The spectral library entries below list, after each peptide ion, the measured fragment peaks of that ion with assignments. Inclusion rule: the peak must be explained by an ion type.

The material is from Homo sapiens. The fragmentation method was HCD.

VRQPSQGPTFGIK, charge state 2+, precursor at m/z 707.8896
'120.081': 317 [imm(F)]
'129.102': 438 [y1-H2O]
'130.086': 471 [y1-NH3]
'147.112': 727 [y1]
'239.149': 337 [b2-NH3]
'256.176': 215 [b2]
'260.196': 193 [y2]
'317.217': 389 [y3]
'384.234': 208 [b3]
'464.286': 252 [y4]
'467.247': 90 [b9-H2O^2+]
'476.252': 122 [b9^2+]
'540.779': 93 [b10-H2O^2+]
'568.319': 104 [b5]
'569.288': 101 [b11-H2O^2+]
'569.789': 101 [b11-NH3^2+]
'578.297': 175 [b11^2+]
'662.383': 148 [y6]
'696.377': 292 [b6]
'698.886': 187 [p-H2O^2+]
'719.408': 186 [y7]
'753.398': 388 [b7]
'923.505': 160 [a9]
'933.484': 138 [b9-H2O]
'951.499': 340 [b9]
'1031.547': 287 [y10]
'1070.571': 330 [a10]
'1098.564': 235 [b10]
'1127.591': 136 [a11]
'1142.581': 125 [y11-NH3]
'1155.586': 999 [b11]
'1240.674': 520 [a12]
'1268.669': 367 [b12]
ID confidence: 99%

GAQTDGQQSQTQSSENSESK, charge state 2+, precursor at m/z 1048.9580
'101.072': 208 [a2]
'234.145': 161 [y2]
'257.124': 190 [b3]
'363.188': 138 [y3]
'450.220': 561 [y4]
'512.210': 152 [b6-H2O]
'564.263': 530 [y5]
'640.268': 145 [b7-H2O]
'641.253': 170 [b7-NH3]
'780.337': 603 [y7]
'786.335': 156 [b8]
'867.369': 999 [y8]
'975.911': 162 [y18-H2O^2+]
'995.430': 609 [y9]
'1039.951': 185 [p-H2O^2+]
'1096.475': 672 [y10]
'1224.530': 204 [y11]
'1311.566': 779 [y12]
'1439.620': 191 [y13]
'1624.698': 193 [y15]
'1625.706': 221 [y15 iso1]
'1739.733': 241 [y16]
ID confidence: 99%